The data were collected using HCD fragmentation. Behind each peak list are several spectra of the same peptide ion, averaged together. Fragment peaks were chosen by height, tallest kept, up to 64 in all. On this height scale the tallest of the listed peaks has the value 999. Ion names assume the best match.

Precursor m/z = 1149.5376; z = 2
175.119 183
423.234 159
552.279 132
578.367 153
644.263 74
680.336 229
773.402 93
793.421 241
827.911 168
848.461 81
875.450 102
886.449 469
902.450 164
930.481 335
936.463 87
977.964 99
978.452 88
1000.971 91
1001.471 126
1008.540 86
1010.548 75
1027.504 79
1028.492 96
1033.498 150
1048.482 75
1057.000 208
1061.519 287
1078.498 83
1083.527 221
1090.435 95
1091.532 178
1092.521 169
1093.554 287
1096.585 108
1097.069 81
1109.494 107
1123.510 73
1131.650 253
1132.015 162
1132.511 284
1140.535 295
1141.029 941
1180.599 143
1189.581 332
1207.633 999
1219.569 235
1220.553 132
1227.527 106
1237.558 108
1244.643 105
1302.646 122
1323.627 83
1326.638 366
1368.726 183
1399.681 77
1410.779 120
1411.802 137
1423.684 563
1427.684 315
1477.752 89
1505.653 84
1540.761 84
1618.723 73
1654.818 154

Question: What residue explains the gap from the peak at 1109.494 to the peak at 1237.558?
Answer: With a residue mass of 128.059, glutamine (Q) matches the gap of 128.064.

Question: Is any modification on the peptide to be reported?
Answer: No, nothing to report.

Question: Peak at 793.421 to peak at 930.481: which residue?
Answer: The spacing of 137.060 matches histidine (H), whose residue mass is 137.059.

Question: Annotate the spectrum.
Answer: 175.12 = y1; 423.23 = y3; 552.28 = y4; 644.26 = b7; 680.34 = y5; 793.42 = y6; 827.91 = y13(2+); 930.48 = y7; 977.96 = y16(2+); 978.45 = y16(2+) iso1; 1028.49 = y17(2+); 1048.48 = y18-NH3(2+); 1057.00 = y18(2+); 1061.52 = y8; 1092.52 = y19(2+); 1109.49 = b11; 1140.54 = p-H2O(2+); 1141.03 = p-NH3(2+); 1189.58 = y9; 1237.56 = b12; 1326.64 = y10; 1427.68 = y11; 1505.65 = b14; 1540.76 = y12; 1654.82 = y13

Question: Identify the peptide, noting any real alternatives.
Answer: NAGTGQDNLTHQMHLQETFR [very strong, 99%]

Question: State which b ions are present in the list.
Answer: b7, b11, b12 and b14.

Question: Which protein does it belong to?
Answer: 2-oxoadipate dioxygenase/decarboxylase (ydcJ, P76097), residues 312 to 331.